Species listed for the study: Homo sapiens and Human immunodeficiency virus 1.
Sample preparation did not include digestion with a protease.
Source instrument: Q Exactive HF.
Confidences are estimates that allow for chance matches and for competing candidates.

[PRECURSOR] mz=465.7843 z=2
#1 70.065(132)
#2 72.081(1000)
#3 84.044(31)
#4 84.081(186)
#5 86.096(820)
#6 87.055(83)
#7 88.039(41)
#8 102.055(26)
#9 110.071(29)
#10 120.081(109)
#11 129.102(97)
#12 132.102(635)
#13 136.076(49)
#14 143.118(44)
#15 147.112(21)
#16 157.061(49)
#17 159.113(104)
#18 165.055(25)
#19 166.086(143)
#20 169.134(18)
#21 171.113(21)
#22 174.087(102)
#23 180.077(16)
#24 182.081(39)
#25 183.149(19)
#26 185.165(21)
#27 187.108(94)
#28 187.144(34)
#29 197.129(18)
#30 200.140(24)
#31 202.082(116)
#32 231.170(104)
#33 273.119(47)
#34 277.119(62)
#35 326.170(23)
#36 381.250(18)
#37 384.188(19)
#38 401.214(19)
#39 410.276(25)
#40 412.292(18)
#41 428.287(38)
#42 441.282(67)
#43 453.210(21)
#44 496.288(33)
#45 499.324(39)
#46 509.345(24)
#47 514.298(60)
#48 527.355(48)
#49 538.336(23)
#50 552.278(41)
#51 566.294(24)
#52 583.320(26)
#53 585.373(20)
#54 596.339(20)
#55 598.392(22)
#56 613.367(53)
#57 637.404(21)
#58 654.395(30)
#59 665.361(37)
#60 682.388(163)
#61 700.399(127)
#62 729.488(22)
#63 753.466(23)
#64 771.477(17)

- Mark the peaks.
  y_1 +L	132.10
y_2 +V	231.17
y_7	729.49
b_2 +NS	202.08
b_3 +A	273.12
b_4 +K	401.21
b_5 +L	514.30
b_6 +V	613.37
b_7 +S	700.40
b_4-NH3	384.19
b_5-H2O	496.29
b_6-NH3	596.34
b_7-H2O	682.39
a_1	87.06
a_2	174.09
a_6	585.37
int(VS-CO)	159.11
int(VS)	187.11
int(AK)	200.14
int(AKLV)	412.29
int(KLVS)	428.29
immonium V	72.08
immonium K-NH3	84.08
immonium L/I	86.10

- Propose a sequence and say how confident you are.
  1. NSAKLVSVL (almost certain)

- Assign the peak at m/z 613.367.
  The identity of the m/z 613.367 peak is b_6: the first 6 residues (NSAKLV), charge 1+.

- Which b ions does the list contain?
  b2, b3, b4, b5, b6 and b7.

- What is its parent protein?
  Cyclin-D1-binding protein 1 (CCNDBP1, O95273, Homo sapiens), residues 307 to 315.

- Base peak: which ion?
  At m/z 72.081: immonium V, corresponding to the immonium ion of valine.